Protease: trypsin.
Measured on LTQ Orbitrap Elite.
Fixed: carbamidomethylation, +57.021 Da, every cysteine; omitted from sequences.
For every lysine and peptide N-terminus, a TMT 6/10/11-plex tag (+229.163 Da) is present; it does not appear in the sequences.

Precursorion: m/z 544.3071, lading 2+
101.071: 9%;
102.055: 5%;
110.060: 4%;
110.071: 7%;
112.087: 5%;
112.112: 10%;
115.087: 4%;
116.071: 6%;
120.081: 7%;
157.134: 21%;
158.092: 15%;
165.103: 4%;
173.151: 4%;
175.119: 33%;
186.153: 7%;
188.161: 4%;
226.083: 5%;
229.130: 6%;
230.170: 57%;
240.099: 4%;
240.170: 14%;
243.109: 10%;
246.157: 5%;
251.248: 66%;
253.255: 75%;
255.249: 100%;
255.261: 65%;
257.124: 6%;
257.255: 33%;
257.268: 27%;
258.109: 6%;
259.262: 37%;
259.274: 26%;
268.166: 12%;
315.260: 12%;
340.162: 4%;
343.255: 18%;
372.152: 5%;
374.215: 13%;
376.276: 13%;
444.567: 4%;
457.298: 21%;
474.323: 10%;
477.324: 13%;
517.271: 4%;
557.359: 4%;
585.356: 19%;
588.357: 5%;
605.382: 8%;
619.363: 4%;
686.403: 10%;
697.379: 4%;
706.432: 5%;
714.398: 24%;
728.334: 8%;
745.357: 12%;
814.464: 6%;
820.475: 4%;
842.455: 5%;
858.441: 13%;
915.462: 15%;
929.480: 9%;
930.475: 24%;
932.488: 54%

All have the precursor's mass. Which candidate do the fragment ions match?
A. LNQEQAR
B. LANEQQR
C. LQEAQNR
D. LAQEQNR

LNQEQAR, listed as A.

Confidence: 99%
Fragment matches:
Q immonium 101.07
E immonium 102.06
R-17 immonium 112.09
y1-17 158.09
y1 175.12
y2-17 229.13
tag ion 230.17
y2 246.16
a1 315.26
b1 343.26
y3 374.22
b2 457.30
a3 557.36
b3 585.36
a4 686.40
b4-17 697.38
b4 714.40
y6-17 728.33
y6 745.36
a5 814.46
b5 842.46